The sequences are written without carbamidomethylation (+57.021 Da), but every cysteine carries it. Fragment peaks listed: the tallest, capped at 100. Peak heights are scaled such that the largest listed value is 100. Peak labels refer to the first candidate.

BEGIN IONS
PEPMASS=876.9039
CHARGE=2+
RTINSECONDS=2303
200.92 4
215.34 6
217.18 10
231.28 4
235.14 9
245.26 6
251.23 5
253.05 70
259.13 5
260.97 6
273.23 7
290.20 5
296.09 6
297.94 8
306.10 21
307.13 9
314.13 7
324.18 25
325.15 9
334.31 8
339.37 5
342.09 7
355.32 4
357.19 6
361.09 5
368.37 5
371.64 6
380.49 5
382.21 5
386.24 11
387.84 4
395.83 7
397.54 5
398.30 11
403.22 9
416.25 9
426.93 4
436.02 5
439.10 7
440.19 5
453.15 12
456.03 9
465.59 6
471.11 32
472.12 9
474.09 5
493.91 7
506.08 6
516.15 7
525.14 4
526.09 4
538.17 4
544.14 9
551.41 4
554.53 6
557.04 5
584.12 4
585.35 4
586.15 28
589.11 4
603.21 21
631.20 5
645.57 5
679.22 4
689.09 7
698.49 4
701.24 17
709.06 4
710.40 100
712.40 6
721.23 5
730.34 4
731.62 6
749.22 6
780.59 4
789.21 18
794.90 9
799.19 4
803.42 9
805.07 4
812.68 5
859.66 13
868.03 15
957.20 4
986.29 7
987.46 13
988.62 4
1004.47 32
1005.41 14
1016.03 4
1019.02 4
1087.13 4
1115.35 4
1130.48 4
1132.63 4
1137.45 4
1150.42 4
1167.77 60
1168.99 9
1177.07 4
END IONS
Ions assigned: 290.20 (y(2) +DR), 403.22 (y(3) +L), 516.15 (y(4) +L), 603.21 (y(5) +S), 789.21 (y(7) +GE), 1004.47 (y(9) +QS), 1167.77 (y(10) +Y), 710.40 (y(12)++ +HD), 803.42 (y(13)++ +W), 471.11 (b(3) +FWH), 586.15 (b(4) +D), 749.22 (b(5) +Y), 585.35 (y(5)-H2O), 987.46 (y(9)-NH3), 453.15 (b(3)-H2O), 306.10 (a(2)), 721.23 (a(5)), 386.24 (y(7)-H2O++ or y(3)-NH3), 868.03 (precursor-H2O++), 472.12 (b(3) iso1), 988.62 (y(9)-NH3 iso1), 1005.41 (y(9) iso1)
Suggested sequence: FWHDYQSGESLLDR, probability 99%
Monoisotopic mass: 1751.7903 Da | Share of listed intensity explained: 45% | Bond coverage: 10 of 13 | Source protein: Zinc chaperone YciC (yciC, P94400) | Position in protein: 141-154 | Observed mass: 1751.793 Da | Stretches of unproven order: Q6-S7, G8-E9, D13-R14

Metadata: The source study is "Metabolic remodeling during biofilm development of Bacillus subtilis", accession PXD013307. The sample material stems from Bacillus subtilis subsp. subtilis NCIB 3610 = ATCC 6051 = DSM 10. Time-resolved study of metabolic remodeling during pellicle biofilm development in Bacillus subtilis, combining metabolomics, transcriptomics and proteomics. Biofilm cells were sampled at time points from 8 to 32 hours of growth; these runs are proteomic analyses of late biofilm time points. Sample details: strain: NCIB 3610; material: pellicle biofilm cells; time: 28 h. The digest was prepared with trypsin. Fragmentation was carried out by HCD. Low-resolution MS/MS; allow 0.5 m/z on fragment masses.